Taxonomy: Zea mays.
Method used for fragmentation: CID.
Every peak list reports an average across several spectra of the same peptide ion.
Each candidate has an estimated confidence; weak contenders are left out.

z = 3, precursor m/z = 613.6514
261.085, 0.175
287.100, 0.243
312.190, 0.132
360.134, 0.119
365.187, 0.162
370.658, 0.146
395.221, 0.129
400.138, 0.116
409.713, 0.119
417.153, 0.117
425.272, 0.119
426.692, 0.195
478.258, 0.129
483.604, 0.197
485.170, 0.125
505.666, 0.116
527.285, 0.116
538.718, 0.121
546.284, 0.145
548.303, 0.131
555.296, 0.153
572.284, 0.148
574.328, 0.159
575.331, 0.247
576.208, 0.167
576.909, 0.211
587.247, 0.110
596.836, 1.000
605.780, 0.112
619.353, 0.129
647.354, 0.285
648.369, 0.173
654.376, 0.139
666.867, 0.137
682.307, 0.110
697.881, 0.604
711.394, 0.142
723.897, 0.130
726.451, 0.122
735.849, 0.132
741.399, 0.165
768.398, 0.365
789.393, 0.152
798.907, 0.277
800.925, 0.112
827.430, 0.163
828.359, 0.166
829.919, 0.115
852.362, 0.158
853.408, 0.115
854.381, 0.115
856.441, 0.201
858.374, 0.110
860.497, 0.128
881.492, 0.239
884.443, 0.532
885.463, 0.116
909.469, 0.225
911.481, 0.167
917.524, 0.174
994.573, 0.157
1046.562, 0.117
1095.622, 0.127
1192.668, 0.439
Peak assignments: {"574.328": "y5", "711.394": "y6", "768.398": "y7", "881.492": "y8", "994.573": "y9", "1095.622": "y10", "548.303": "y10^2", "1192.668": "y11", "596.836": "y11^2", "647.354": "y12^2", "697.881": "y13^2", "741.399": "y14^2", "798.907": "y15^2", "827.430": "y16^2", "884.443": "y18^2", "287.100": "GGGD internal", "312.190": "PTL internal", "365.187": "GHLG internal", "425.272": "PTLL internal", "619.353": "PTLLGH internal"}
Candidate: AGGGDSTTPTLLGHLGAWK
Probability correct: 99%
Formula: C81H127N23O26
Order taken from the database: L15-K19